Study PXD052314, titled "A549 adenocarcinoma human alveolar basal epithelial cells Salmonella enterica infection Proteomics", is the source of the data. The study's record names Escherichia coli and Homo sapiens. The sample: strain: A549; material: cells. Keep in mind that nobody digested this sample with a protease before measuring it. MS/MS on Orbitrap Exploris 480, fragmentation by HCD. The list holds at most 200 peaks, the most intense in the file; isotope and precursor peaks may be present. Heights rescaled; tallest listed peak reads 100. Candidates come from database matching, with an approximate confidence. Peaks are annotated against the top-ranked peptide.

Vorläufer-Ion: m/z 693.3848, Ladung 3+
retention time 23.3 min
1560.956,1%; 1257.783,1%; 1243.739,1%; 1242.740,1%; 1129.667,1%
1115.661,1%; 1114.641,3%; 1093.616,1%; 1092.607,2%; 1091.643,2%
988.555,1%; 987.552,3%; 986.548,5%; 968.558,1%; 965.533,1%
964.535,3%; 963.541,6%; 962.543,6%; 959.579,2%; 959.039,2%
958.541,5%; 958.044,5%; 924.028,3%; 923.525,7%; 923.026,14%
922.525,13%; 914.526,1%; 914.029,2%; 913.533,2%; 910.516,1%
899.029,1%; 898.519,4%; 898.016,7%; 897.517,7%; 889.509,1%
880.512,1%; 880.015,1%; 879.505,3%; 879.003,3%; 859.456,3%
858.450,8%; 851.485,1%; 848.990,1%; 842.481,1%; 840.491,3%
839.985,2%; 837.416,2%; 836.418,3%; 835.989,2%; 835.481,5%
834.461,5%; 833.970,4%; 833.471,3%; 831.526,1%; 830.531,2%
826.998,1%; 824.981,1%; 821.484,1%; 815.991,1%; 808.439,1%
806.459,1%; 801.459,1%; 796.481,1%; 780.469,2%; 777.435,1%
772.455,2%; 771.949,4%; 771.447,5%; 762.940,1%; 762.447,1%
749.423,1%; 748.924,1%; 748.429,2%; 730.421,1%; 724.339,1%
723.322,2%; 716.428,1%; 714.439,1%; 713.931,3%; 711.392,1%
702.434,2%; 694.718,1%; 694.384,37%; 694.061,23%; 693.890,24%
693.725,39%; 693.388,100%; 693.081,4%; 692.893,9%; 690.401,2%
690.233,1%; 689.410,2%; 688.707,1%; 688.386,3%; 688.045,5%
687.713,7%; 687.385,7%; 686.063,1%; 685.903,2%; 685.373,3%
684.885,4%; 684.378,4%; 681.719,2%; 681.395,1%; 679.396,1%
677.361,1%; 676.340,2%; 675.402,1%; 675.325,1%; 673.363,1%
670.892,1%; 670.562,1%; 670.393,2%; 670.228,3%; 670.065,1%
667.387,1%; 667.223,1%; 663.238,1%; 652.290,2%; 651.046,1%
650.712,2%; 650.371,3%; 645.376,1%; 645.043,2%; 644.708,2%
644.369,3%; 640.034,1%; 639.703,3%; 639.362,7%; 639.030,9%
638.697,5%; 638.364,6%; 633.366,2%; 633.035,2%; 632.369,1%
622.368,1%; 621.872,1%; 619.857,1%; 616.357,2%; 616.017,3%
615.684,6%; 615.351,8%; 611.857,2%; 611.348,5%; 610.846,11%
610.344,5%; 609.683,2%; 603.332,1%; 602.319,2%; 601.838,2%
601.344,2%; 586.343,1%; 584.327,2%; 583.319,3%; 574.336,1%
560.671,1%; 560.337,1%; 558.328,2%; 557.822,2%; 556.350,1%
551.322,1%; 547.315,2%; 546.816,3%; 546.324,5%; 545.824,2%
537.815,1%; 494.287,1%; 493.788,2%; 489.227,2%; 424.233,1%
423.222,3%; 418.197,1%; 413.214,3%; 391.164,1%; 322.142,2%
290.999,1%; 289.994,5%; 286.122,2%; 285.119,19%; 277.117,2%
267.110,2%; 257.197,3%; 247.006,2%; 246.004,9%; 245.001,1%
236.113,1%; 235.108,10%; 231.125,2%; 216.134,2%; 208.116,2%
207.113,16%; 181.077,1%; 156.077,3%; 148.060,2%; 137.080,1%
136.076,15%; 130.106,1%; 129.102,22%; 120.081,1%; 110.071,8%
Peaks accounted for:
148.060  y1 +E
285.119  y2 +H
413.214  y3 +K
207.113  y3++
583.319  y5 +GI
711.392  y6 +Q
858.450  y7 +F
986.548  y8 +K
1114.641  y9 +K
557.822  y9++
1242.740  y10 +K
621.872  y10++
713.931  y12++ +AI
771.447  y13++ +D
835.481  y14++ +K
879.003  y15++ +S
586.343  y15+++
922.525  y16++ +S
615.351  y16+++
958.044  y17++ +A
639.030  y17+++
235.108  b2 +YA
322.142  b3 +S
652.290  b6 +SKD
723.322  b7 +A
836.418  b8 +I
1092.607  b10 +KK
546.816  b10++
610.846  b11++ +K
684.378  b12++ +F
748.429  b13++ +Q
833.471  b15++ +GI
897.517  b16++ +K
267.110  y2-H2O
762.447  y13-H2O++
762.940  y13-NH3++
913.533  y16-H2O++
391.164  b4-H2O
601.838  b11-H2O++
687.385  prec-H2O+++
693.388  prec+++
216.134  int SK
257.197  int KK
418.197  int SSKD
110.071  immonium H
120.081  immonium F
136.076  immonium Y
137.080  immonium Y iso1
236.113  b2 iso1
286.122  y2 iso1
547.315  b10++ iso1
558.328  y9++ iso1
584.327  y5 iso1
611.348  b11++ iso1
615.684  y16+++ iso1
616.017  y16+++ iso2
622.368  y10++ iso1
639.362  y17+++ iso1
639.703  y17+++ iso2
640.034  y17+++ iso3
684.885  b12++ iso1
687.713  prec-H2O+++ iso1
688.045  prec-H2O+++ iso2
688.386  prec-H2O+++ iso3
693.725  prec+++ iso1
694.061  prec+++ iso2
714.439  y12++ iso1
771.949  y13++ iso1
772.455  y13++ iso2
833.970  b15++ iso1
835.989  y14++ iso1
837.416  b8 iso1
859.456  y7 iso1
879.505  y15++ iso1
898.016  b16++ iso1
898.519  b16++ iso2
914.029  y16-H2O++ iso1
914.526  y16-H2O++ iso2
923.026  y16++ iso1
923.525  y16++ iso2
924.028  y16++ iso3
958.541  y17++ iso1
959.039  y17++ iso2
987.552  y8 iso1
988.555  y8 iso2
1093.616  b10 iso1
1243.739  y10 iso1
Top hit: YASSKDAIKKKFQGIKHE
Reliability: confident
Mods: none
Chemical formula: C94H152N26O27
Precursor mass error: +0.3 ppm
Matched intensity: 64%
Bond coverage: 16 of 17
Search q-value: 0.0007
Protein: Destrin (DSTN, P60981)